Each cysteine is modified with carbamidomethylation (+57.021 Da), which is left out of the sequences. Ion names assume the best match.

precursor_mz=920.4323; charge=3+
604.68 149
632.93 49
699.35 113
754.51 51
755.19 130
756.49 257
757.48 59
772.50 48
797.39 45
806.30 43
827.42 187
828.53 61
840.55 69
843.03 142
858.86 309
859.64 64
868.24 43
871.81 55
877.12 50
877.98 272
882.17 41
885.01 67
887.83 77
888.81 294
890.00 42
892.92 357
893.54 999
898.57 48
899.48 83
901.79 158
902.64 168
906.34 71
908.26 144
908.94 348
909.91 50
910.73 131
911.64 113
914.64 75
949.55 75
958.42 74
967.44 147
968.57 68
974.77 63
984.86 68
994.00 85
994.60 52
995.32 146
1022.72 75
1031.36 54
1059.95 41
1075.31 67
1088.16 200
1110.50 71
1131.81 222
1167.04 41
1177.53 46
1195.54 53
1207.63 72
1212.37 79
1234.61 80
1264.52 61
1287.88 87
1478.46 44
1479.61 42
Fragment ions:
- 604.68: y13^2
- 699.35: y7
- 755.19: y16^2
- 756.49: y8
- 757.48: y8 isotope
- 827.42: y9
- 828.53: y9 isotope
- 858.86: y28^3
- 877.98: y29^3
- 888.81: y19^2
- 899.48: a10
- 901.79: b20-H2O^2 or b20-NH3^2
- 910.73: b20^2
- 967.44: b11-NH3 or b21^2
- 995.32: y21^2
- 1088.16: y23^2
- 1110.50: y12
- 1131.81: y24^2
- 1167.04: y25^2
- 1177.53: b13-NH3
- 1195.54: y26^2
- 1207.63: y13
- 1234.61: b14-NH3
- 1287.88: y28^2
Best hit: QGPSGASGERGPP[Oxidation]GPM[Oxidation]GPP[Oxidation]GLAGPPGESGR - 20%; or QGPSGASGERGP[Oxidation]PGPM[Oxidation]GPP[Oxidation]GLAGPPGESGR - 20%; or QGPSGASGERGPP[Oxidation]GP[Oxidation]MGPP[Oxidation]GLAGPPGESGR - 5%; or QGPSGASGERGP[Oxidation]PGP[Oxidation]MGPP[Oxidation]GLAGPPGESGR - 5%
Observed mass: 2758.275 Da

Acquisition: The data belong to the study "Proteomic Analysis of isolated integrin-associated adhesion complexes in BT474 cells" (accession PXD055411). Sampled organism(s): Homo sapiens. Instrument for these spectra: LTQ FT. Low-resolution MS/MS; allow 0.5 m/z on fragment masses.